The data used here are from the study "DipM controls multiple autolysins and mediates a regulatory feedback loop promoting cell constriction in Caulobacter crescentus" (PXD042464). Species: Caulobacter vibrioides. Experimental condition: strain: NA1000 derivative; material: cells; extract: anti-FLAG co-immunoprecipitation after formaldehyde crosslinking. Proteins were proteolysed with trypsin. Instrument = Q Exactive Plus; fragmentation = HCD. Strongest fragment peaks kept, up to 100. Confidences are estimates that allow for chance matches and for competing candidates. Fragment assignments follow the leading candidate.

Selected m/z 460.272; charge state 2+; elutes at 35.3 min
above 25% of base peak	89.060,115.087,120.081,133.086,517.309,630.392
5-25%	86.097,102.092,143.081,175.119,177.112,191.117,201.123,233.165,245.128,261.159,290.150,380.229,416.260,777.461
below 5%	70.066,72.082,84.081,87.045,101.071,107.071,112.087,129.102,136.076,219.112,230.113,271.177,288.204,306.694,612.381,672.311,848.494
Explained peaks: 175.119 (y1), 288.204 (y2), 416.260 (y3), 517.309 (y4), 630.392 (y5), 777.461 (y6), 848.494 (y7), 143.081 (b2), 290.150 (b3), 271.177 (y2-NH3), 612.381 (y5-H2O), 306.694 (y5-H2O²⁺), 380.229 (y6-H2O²⁺), 115.087 (a2), 191.117 (internal-AF-CO), 219.112 (internal-AF), 230.113 (internal-TQ), 233.165 (internal-FL-CO), 261.159 (internal-FL), 86.097 (Imm-L/I), 101.071 (Imm-Q), 112.087 (Imm-R-NH3), 120.081 (Imm-F)
Proposed peptide: AAFLTQIR, 99%
Share of listed intensity explained: 70%; Backbone bonds with an ion: 7 of 7; Precursor neutral mass: 918.529 Da; Order not shown by the fragments: none